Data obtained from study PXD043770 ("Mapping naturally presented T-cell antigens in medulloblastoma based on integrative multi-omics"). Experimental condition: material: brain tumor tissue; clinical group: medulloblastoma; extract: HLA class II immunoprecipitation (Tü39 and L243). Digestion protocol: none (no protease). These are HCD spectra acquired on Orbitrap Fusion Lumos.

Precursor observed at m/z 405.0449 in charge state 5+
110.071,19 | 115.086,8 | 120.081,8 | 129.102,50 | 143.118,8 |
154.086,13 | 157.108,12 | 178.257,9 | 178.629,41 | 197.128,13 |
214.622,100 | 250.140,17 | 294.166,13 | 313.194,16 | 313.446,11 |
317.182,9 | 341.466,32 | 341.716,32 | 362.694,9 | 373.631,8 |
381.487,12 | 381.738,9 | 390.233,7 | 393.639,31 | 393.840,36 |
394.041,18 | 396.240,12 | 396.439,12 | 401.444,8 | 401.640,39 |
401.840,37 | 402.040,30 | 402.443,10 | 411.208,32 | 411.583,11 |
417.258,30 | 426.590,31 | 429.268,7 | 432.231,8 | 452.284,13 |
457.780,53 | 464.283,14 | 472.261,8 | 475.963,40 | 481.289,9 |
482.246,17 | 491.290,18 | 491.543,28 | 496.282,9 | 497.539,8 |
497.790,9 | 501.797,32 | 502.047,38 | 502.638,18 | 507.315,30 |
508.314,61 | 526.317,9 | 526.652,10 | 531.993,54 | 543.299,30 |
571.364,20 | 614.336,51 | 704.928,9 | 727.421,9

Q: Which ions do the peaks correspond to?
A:
214.622 → b3^2
508.314 → y15^3
531.993 → y16^3
457.780 → y9^2
614.336 → y6-NH3
475.963 → y14^3
401.640 → precursor-NH3^5
401.840 → precursor-NH3^5 M+1
411.208 → b3-NH3
426.590 → b12^3
543.299 → y5-NH3
507.315 → y10^2
402.040 → precursor-NH3^5 M+2
571.364 → y11^2
482.246 → b4-NH3
250.140 → b4^2
464.283 → b13^3
294.166 → b8^3
452.284 → y13^3
157.108 → b2^2
727.421 → y7-NH3
704.928 → y14-NH3^2
496.282 → b9-NH3^2
362.694 → b7^2
472.261 → y4-NH3
432.231 → b8-NH3^2
401.444 → precursor-H2O^5
429.268 → y8^2

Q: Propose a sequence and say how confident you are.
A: RRDAPAGRKVGLIAARRTG
Confidence: firm